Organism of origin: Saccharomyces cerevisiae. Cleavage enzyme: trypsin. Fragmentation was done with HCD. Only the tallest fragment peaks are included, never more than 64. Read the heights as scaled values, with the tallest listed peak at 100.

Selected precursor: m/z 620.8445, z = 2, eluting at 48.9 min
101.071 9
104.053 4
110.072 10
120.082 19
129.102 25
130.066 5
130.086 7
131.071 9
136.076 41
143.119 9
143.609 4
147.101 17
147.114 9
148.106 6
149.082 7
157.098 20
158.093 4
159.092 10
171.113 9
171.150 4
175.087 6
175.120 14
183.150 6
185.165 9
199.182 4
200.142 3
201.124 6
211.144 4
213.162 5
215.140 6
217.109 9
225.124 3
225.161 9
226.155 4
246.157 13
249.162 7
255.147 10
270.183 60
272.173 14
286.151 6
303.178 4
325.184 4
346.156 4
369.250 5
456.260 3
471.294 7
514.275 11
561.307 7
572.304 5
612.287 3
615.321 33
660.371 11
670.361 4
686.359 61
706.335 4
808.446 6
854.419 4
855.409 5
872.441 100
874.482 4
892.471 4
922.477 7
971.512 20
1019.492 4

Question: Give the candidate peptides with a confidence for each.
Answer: GVLVWATGNAPR - 99%

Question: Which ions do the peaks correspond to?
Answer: y8+ 872.441 | y7+ 686.359 | b3+ 270.183 | y6+ 615.321 | a2+ 129.102 | b2+ 157.098 | y9+ 971.512 | y1+ 175.120 | y2+ 272.173 | y5+ 514.275 | immonium W 159.092 | y2-NH3+ 255.147 | int(VL-CO) 185.165 | y8-NH3+ 855.409 | b4+ 369.250 | int(VL) 213.162 | y1-NH3+ 158.093

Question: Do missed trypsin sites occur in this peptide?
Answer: None present.

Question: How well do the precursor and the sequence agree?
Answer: The calculated m/z equals 620.8435; accordingly, the error equals +1.6 ppm.

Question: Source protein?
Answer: External NADH-ubiquinone oxidoreductase 1, mitochondrial (NDE1, P40215), residues 375 to 386.